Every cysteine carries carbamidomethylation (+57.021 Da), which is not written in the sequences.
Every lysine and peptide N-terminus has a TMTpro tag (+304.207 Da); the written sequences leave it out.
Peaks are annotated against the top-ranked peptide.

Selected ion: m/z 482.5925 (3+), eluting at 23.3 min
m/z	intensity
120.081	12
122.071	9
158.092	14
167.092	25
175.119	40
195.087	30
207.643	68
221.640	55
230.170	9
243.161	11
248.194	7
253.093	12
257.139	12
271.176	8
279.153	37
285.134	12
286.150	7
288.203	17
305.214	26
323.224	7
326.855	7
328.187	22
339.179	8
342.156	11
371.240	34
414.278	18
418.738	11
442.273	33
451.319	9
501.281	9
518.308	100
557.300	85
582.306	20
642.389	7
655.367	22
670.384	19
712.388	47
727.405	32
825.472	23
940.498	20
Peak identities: y1 at 175.12, y2 at 288.20, y4 at 582.31, b1 at 442.27, b1^2 at 221.64, b2 at 557.30, b2^2 at 279.15, b3 at 670.38, b4 at 727.41, y1-NH3 at 158.09, y2-NH3 at 271.18, y3-CH4SO at 371.24, y4-CH4SO at 518.31, y5-CH4SO at 655.37, y6-CH4SO at 712.39, y7-CH4SO at 825.47, y8-CH4SO at 940.50, a1 at 414.28, a3 at 642.39, internal-GH-CO at 167.09, internal-GH at 195.09, internal-HF-CO at 257.14, internal-HF at 285.13, internal-GHF at 342.16, F immonium at 120.08, whole tag at 305.21
First choice: HDLGHFM[+15.9949]LR
P(correct): 0.99
Modified residues: oxidation on M7 | Elemental formula: C58[13C]7H101N17[15N]2O16S | Backbone bonds with an ion: 7 of 8 | Observed mass: 1444.756 Da

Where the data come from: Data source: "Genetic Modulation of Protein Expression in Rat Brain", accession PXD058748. The sample was prepared from Rattus norvegicus. Recorded for this sample: material: whole brain. The digestion used trypsin. Instrument used: Orbitrap Fusion. Fragmentation used: HCD.